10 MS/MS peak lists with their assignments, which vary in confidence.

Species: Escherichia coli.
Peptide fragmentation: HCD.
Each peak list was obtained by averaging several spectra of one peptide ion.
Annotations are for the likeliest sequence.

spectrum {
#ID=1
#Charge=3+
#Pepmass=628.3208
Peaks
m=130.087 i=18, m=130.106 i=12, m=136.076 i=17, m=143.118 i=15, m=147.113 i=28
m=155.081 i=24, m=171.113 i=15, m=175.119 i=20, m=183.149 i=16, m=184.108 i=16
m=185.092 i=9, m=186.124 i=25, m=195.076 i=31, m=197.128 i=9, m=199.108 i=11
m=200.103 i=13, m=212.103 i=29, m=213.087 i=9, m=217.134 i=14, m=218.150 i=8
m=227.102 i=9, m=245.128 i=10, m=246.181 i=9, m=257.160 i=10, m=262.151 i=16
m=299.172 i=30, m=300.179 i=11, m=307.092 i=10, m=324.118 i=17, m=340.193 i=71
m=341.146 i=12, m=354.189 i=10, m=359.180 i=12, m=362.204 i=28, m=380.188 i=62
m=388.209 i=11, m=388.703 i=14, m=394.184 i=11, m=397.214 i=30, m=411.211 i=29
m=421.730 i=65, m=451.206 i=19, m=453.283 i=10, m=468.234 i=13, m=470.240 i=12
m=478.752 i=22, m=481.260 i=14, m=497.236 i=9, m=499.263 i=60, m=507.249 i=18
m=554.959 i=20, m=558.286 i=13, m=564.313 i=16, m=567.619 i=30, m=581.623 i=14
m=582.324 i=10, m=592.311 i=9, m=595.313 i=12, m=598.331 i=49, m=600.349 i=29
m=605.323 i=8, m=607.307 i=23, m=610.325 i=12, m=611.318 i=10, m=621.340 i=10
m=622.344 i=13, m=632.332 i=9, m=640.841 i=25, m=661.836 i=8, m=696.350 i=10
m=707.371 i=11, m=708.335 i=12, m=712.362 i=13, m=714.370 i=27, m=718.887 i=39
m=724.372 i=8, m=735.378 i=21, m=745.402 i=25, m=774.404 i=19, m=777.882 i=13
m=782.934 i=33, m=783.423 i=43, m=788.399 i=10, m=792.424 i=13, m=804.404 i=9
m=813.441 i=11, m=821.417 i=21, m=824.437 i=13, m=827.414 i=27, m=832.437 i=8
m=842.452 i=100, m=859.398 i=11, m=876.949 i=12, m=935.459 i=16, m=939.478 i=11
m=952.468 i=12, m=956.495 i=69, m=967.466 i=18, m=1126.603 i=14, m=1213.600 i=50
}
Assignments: y1 +K (147.11); y2 +A (218.15); y4 +GS (362.20); y5 +H (499.26); y6 +V (598.33); y7 +F (745.40); y8 +P (842.45); y8^2 (421.73); y9 +N (956.50); y9^2 (478.75); y11 +GI (1126.60); b2 +NP (212.10); b3 +E (341.15); b5 +GV (497.24); b6 +A(me3) (610.33); y1-NH3 (130.09); y8-H2O (824.44); y9-NH3^2 (470.24); b2-NH3 (195.08); b3-NH3 (324.12); b6-H2O (592.31); a2 (184.11); a6 (582.32); int(PFVH) (481.26)
Best hit: NPEGVA(me3)M(ox)GINPFVHGSAK
ID confidence: confident
Bonds covered: 13 of 17

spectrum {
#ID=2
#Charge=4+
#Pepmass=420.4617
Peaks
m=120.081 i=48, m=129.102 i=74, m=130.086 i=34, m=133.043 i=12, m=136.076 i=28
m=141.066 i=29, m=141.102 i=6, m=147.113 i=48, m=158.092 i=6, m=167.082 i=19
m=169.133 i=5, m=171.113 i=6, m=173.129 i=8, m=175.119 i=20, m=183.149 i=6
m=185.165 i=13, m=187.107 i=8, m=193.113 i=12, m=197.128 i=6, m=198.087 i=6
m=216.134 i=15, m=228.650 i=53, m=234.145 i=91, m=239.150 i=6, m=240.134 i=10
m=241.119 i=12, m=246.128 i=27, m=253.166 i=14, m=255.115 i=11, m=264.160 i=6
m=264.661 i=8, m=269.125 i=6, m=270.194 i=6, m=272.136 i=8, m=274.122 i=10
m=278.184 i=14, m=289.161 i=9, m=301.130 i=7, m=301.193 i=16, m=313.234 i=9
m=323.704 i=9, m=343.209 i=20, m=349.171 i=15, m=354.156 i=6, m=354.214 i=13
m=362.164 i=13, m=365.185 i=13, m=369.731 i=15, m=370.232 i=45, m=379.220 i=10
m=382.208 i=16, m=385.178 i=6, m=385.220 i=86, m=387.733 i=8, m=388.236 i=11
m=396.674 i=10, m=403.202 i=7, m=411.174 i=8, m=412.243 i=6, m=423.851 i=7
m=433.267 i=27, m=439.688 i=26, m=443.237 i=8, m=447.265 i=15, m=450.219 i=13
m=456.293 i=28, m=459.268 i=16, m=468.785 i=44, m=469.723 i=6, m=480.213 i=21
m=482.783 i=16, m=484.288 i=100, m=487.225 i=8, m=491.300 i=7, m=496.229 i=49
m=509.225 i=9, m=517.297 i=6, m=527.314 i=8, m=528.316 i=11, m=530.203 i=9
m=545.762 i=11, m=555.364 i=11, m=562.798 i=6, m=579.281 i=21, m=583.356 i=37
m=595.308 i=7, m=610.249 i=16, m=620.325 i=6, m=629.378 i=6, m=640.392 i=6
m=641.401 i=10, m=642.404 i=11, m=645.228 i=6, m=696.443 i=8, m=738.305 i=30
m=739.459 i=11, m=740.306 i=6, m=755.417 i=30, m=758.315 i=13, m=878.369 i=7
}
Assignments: y1 +K (147.11); y2 +S (234.15); y5 +CTD(cam) (610.25); y7 +GA (738.31); b2 +LR (270.19); b3 +D (385.22); b3^2 (193.11); b4 +V (484.29); b5 +V (583.36); b6 +I (696.44); y1-H2O (129.10); y1-NH3 (130.09); y2-H2O (216.13); b2-NH3 (253.17); a4 (456.29); a5 (555.36)
Best hit: LRDVVIGM(cam)GACTD(cam)SK
ID confidence: confident
Bonds covered: 9 of 14

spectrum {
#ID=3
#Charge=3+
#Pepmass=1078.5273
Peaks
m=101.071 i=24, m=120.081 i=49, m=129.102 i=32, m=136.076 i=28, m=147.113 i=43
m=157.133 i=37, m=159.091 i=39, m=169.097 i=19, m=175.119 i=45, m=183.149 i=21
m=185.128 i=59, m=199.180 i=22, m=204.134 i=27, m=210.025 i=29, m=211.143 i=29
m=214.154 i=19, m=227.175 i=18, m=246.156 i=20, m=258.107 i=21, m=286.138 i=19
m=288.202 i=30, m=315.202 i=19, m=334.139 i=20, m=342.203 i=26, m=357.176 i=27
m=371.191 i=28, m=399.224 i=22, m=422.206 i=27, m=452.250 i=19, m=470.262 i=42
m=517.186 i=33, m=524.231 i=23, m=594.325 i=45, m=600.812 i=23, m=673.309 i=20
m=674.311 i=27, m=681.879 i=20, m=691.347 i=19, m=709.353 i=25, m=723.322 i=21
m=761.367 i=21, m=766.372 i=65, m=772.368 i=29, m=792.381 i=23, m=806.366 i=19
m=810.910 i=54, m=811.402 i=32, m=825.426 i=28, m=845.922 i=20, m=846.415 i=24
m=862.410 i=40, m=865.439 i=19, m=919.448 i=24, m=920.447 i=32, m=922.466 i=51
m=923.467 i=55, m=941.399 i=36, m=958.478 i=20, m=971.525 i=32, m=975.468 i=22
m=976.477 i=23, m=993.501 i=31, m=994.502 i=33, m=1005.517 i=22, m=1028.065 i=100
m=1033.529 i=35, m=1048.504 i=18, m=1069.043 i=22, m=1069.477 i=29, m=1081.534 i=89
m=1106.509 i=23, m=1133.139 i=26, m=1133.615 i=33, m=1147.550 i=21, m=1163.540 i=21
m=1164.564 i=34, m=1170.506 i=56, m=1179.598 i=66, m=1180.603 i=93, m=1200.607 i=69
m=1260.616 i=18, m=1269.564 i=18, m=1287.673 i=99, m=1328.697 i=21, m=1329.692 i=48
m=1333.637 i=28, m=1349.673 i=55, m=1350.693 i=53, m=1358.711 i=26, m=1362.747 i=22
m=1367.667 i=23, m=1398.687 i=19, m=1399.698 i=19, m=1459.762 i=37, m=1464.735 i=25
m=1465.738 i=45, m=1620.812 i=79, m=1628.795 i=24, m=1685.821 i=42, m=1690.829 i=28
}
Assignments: y1 +K (147.11); y2 +G (204.13); y4 +SM (422.21); y7 +QLE (792.38); y8 +Q (920.45); y9 +L (1033.53); y10 +M (1164.56); y12 +NA (1349.67); y15 +PMI (1690.83); y15^2 (845.92); y17^2 +PQ (958.48); b6 (674.31); b7 +S (761.37); y1-H2O (129.10); y10-NH3 (1147.55); b13-NH3 (1398.69); imm. Q (101.07); y15^2 iso1 (846.42); y12 iso1 (1350.69); b13-NH3 iso1 (1399.70)
Best hit: MEATQISQTLNTPQPMINAMLQQLESMGK
ID confidence: probable
Bonds covered: 12 of 28

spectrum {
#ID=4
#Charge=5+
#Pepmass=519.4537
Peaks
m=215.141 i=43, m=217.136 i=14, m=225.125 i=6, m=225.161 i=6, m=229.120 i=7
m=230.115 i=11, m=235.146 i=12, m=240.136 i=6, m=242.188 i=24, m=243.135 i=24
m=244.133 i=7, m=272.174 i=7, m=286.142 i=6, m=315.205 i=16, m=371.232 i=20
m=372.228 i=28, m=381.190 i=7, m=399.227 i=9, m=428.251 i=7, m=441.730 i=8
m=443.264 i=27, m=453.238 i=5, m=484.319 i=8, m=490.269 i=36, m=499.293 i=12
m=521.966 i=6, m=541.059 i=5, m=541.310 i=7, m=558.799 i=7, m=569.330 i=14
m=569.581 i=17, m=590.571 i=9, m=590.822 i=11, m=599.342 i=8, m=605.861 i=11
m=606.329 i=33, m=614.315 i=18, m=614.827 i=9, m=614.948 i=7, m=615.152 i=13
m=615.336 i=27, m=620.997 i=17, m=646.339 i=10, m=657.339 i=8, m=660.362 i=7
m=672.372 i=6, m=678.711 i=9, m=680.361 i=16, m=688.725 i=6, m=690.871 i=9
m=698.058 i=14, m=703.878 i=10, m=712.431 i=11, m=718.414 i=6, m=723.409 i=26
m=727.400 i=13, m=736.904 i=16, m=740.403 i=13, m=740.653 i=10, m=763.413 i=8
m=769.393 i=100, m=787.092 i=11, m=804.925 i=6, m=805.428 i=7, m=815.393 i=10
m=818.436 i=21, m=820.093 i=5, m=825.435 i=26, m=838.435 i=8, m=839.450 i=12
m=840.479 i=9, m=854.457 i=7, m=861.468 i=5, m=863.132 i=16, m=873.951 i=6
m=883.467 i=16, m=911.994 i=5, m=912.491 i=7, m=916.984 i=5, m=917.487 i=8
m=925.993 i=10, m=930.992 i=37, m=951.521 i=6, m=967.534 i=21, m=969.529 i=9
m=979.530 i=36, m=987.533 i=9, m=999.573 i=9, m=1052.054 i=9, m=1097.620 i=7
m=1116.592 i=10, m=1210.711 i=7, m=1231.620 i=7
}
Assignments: y3 +PAK (315.21); y4 +G (372.23); y5 +A (443.26); y6 +Y (606.33); y7 +Y (769.39); y9 +PI (979.53); y9^2 (490.27); y10 +H (1116.59); y10^2 (558.80); y11 +D (1231.62); y12^2 +K (680.36); y13^2 +I (736.90); y14^2 +Y (818.44); y16^2 +PQ (930.99); y16^3 (621.00); y17^2 +L (987.53); y15-NH3^2 (873.95); int(KDH) (381.19)
Best hit: M(ox)DNGEGLPQYIKDHPIYYAGPAK
ID confidence: confident
Bonds covered: 13 of 22

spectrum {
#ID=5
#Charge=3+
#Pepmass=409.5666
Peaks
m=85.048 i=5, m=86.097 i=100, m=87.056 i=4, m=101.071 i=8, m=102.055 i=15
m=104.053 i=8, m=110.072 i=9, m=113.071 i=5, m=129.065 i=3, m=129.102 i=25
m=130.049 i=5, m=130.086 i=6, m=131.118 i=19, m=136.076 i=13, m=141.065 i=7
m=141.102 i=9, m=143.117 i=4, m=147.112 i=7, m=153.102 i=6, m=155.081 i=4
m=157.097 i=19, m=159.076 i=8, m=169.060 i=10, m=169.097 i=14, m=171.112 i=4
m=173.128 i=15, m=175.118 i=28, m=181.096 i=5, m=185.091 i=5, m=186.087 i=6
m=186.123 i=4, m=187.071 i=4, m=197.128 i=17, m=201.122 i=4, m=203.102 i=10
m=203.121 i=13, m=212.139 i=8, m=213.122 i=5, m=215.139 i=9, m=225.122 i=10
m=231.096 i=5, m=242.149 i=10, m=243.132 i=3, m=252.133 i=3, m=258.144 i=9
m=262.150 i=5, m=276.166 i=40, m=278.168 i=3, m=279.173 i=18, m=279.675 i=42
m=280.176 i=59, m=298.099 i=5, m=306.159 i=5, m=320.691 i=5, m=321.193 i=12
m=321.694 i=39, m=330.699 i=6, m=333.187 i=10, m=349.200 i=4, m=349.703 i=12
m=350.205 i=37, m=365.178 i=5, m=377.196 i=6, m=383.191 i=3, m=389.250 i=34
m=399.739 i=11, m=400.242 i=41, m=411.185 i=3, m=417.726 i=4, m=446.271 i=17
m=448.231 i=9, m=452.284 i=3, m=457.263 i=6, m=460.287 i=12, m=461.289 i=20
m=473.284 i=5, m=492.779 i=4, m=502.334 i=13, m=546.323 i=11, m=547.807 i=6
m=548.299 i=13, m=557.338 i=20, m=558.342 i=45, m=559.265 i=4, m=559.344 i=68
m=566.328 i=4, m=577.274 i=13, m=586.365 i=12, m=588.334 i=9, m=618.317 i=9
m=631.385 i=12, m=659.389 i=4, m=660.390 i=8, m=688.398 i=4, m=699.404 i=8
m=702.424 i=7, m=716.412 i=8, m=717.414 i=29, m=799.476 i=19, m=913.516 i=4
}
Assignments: y1 +R (175.12); y2 +S (262.15); y3 +A (333.19); y4 +I (446.27); b2 +LQ (242.15); y10-H2O^2 (548.30); b2-NH3 (225.12); imm. L/I (86.10); imm. N (87.06); imm. Q (101.07)
Best hit: LQANPAK(cm)IASR
ID confidence: probable
Bonds covered: 5 of 10

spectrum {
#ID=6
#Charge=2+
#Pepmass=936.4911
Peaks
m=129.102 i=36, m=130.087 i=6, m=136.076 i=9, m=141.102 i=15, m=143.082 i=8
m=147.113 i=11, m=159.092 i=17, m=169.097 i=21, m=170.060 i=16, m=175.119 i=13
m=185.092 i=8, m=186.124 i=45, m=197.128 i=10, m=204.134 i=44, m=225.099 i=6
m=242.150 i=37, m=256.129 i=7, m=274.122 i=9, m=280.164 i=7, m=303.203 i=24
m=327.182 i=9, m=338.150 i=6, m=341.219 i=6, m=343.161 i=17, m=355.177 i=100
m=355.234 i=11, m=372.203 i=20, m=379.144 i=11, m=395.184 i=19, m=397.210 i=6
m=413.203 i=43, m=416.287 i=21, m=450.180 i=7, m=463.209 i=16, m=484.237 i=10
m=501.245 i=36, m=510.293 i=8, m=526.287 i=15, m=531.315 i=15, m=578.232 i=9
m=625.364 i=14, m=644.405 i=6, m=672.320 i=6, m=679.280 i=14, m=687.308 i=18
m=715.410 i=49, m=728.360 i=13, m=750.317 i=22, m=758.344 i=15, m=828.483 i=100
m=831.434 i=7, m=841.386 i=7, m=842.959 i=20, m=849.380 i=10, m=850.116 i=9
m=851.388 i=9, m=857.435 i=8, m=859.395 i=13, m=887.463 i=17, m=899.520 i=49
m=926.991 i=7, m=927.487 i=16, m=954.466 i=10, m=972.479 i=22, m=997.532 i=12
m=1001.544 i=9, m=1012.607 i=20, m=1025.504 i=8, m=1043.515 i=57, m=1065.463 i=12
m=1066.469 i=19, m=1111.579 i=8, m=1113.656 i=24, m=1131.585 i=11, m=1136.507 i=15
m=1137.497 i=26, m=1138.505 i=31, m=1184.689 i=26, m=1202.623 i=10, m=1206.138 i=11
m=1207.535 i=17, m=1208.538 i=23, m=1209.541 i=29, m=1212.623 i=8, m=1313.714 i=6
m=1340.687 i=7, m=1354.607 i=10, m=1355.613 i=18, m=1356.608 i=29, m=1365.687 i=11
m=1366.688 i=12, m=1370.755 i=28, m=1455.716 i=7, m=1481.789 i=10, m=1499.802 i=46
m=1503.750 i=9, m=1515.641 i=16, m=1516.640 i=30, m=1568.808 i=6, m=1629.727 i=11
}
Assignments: y1 +K (147.11); y2 +G (204.13); y3 +V (303.20); y4 +L (416.29); y5 +D (531.32); y6 +L (644.41); y8 +PS (828.48); y9 +A (899.52); y10 +L (1012.61); y11 +T (1113.66); y12 +A (1184.69); y14 +GE (1370.76); y15 +E (1499.80); y1-H2O (129.10); y1-NH3 (130.09); y2-H2O (186.12); y15-H2O (1481.79); b2-H2O (355.18); precursor-H2O^2 (927.49); int(APS) (256.13); int(PSLD) (413.20); int(PSLDL) (526.29); int(PSLDLV) (625.36); imm. W (159.09)
Best hit: WK(cm)EGEATLAPSLDLVGK
ID confidence: confident
Bonds covered: 13 of 16

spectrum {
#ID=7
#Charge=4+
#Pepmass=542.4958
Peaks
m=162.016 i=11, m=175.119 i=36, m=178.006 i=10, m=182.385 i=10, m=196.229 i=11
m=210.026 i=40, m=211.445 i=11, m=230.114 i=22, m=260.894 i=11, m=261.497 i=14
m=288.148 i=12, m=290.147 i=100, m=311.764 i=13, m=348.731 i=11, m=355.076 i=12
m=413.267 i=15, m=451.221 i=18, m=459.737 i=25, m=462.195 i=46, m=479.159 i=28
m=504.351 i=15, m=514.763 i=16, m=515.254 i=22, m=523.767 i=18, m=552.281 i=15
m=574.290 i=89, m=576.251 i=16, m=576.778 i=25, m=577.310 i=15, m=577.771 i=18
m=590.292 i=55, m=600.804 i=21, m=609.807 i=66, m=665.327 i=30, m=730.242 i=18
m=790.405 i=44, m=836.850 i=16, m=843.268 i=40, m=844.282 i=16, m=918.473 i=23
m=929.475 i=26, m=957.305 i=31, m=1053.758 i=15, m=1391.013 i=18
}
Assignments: y1 +R (175.12); y2 +D (290.15); y4 +GD (462.20); y5 +K (590.29); y7 +SL (790.41); y8 +Q (918.47); y8^2 (459.74); y9^2 +Q (523.77); y10^2 +T (574.29); y11^2 +A (609.81); y8-NH3^2 (451.22); y9-H2O^2 (514.76); y9-NH3^2 (515.25); y11-H2O^2 (600.80); y12-NH3^2 (665.33); int(TQ) (230.11)
Best hit: M(ox)REC(cam)NNQATQQSLKGDDR
ID confidence: confident
Bonds covered: 9 of 17

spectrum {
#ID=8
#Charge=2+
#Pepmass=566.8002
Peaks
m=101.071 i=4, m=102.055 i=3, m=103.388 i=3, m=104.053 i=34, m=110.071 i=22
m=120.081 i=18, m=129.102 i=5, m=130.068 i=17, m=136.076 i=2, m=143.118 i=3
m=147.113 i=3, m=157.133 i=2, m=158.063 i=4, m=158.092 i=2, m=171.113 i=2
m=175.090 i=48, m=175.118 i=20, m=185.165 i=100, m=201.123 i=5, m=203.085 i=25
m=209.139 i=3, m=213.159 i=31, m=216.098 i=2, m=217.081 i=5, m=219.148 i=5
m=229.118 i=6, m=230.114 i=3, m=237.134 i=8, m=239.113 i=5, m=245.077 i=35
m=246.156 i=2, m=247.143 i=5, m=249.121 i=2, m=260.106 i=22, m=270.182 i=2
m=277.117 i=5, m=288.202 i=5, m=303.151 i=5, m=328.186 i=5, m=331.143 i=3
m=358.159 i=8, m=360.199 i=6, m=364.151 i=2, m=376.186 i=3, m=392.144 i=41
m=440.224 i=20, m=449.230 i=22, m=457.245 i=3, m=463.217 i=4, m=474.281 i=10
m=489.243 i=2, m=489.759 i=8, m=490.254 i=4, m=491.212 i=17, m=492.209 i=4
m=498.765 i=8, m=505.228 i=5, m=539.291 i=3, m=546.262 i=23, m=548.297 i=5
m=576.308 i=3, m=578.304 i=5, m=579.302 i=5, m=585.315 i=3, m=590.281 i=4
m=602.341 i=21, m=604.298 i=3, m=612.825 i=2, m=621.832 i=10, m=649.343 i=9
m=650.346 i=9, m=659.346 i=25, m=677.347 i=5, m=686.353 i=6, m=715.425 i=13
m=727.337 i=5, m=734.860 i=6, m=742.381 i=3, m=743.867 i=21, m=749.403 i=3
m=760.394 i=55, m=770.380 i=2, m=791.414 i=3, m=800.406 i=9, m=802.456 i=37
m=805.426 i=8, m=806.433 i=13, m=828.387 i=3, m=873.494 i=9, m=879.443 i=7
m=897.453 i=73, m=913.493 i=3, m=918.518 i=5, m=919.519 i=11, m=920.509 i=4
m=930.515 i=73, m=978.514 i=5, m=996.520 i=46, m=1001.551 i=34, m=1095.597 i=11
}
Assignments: y1 +R (175.12); y2 +L (288.20); y3 +W (474.28); y4 +Q (602.34); y5 +I (715.43); y6 +S (802.46); y7 +A (873.49); y8 +G (930.52); y9 +A (1001.55); b2 +MA (203.09); b3 +G (260.11); b4 +A (331.14); y1-NH3 (158.09); y4-NH3 (585.32); y8-NH3 (913.49); a2 (175.09); a4 (303.15); int(GAS) (216.10); imm. Q (101.07); imm. M (104.05)
Best hit: MAGASIQWLR
ID confidence: likely
Other contenders: MAGASLQWLR - unlikely

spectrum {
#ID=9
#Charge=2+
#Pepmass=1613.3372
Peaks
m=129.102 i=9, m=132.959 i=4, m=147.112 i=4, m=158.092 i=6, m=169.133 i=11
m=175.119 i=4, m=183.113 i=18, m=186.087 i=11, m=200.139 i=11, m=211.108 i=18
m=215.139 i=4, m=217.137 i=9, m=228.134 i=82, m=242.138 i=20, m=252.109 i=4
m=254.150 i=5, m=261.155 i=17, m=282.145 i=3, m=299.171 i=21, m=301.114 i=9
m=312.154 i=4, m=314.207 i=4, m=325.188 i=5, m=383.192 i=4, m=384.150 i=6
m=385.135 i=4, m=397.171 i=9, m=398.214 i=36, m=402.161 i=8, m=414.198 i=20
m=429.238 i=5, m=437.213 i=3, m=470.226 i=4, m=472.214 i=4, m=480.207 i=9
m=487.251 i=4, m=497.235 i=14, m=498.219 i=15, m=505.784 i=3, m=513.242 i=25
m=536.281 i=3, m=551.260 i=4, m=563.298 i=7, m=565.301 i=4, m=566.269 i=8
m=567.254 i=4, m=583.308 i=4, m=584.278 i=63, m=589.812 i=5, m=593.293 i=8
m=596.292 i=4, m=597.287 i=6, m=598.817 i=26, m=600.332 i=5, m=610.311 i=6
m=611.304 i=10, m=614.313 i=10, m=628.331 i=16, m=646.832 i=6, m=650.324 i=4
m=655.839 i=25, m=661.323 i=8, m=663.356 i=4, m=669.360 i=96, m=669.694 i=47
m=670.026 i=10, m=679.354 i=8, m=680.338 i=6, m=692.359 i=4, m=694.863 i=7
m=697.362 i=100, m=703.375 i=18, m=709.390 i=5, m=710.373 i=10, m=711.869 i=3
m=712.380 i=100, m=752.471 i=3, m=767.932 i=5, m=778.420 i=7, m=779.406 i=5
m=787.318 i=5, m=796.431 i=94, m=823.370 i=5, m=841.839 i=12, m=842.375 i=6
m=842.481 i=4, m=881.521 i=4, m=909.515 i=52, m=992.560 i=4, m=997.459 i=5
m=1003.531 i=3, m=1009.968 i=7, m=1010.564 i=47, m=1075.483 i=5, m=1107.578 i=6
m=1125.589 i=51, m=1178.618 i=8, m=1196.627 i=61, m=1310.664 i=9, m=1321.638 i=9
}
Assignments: y1 +K (147.11); y2 +N (261.16); y3 +H (398.21); y4 +D (513.24); y5 +A (584.28); y6 +I (697.36); y7 +V (796.43); y8 +L (909.52); y9 +T (1010.56); y10 +D (1125.59); y11 +A (1196.63); y12 +N (1310.66); y1-H2O (129.10); y5-H2O (566.27); y5-NH3 (567.25); y6-H2O (679.35); y6-NH3 (680.34); y7-H2O (778.42); y7-NH3 (779.41); y9-H2O (992.56); y10-H2O (1107.58); y11-H2O (1178.62); int(NA-CO) (158.09); int(NA) (186.09); int(AK) (200.14); int(TL) (215.14); int(LN) (228.13); int(HN) (252.11); int(LNA) (299.17); int(NAD) (301.11); int(TLV) (314.21); int(NADT) (402.16); int(LNAD) (414.20); int(DTLV) (429.24); int(IADH) (437.21)
Best hit: M(ox)AKEGETLVLLDGTEAKLNADTLVIADHNK
ID confidence: probable
Bonds covered: 12 of 29

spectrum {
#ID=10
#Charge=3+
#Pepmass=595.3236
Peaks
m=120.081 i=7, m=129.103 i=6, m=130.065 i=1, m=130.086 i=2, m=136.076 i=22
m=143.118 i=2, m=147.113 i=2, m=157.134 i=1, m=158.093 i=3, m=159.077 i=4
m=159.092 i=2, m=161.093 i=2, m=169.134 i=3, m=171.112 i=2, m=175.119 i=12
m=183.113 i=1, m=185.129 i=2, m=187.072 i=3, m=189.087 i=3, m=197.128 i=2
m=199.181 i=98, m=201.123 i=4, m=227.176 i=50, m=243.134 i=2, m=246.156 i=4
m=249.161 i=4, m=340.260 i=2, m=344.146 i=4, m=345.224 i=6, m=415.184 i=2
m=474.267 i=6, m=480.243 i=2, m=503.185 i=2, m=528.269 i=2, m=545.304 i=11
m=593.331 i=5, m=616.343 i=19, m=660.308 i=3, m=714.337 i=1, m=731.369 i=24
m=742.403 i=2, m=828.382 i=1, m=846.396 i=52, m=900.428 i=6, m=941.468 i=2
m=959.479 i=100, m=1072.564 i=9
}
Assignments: y1 +R (175.12); y2 +A (246.16); y3 +V (345.22); y4 +E (474.27); y5 +A (545.30); y6 +A (616.34); y7 +D (731.37); y8 +D (846.40); y9 +I (959.48); y9^2 (480.24); y10 +I (1072.56); y1-NH3 (158.09); y7-NH3 (714.34); y8-H2O (828.38); y8-NH3^2 (415.18); y9-H2O (941.47); int(VA-CO) (143.12); int(DA-CO) (159.08); int(VA) (171.11); int(DA) (187.07); int(II-CO) (199.18); int(II) (227.18); int(IDD) (344.15); imm. Y (136.08)
Best hit: RHYRVIIDDAAEVAR
ID confidence: confident
Bonds covered: 10 of 14